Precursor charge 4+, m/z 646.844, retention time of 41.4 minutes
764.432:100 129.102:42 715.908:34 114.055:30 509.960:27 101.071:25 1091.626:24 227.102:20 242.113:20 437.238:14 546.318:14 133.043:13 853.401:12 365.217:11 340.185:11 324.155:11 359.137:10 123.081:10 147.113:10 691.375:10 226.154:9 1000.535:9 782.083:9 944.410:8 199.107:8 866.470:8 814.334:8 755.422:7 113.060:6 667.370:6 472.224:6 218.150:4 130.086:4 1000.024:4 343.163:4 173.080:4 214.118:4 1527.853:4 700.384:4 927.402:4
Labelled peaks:
y1	147.113
y2	218.150
y3	365.217
y7	866.470
y9	1091.626
y9(2+)	546.318
y11(2+)	667.370
y12(2+)	715.908
y13	1527.853
y13(2+)	764.432
y13(3+)	509.960
y17(2+)	1000.024
b1	114.055
b2	242.113
b3	343.163
b8	944.410
y1-H2O	129.102
y1-NH3	130.086
y13-H2O(2+)	755.422
a2	214.118
PT internal	199.107
KP internal	226.154
PE internal	227.102
PPE internal	324.155
PEL internal	340.185
PTC(cam) internal	359.137
IPPE internal	437.238
PTC(cam)I internal	472.224
immonium Q	101.071
immonium C(cam)	133.043
Leading candidate: (ac)-AQTDKPTC(cam)IPPELPKMLKEFAK, probability 99%
Molecular formula: C116H190N28O34S2; Monoisotopic mass: 2583.3441 Da; Residues whose order the peaks leave open: D4-K5, P6-C8, E12-L13, P14-K15, M16-E19

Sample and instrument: The biological source of the sample is Homo sapiens. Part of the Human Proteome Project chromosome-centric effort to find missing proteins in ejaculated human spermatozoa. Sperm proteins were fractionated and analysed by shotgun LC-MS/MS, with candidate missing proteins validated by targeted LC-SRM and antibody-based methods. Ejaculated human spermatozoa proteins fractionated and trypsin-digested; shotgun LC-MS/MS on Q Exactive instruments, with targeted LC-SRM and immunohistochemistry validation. Sample details: material: ejaculated spermatozoa. The sample was digested using trypsin. The experiment used HCD for fragmentation.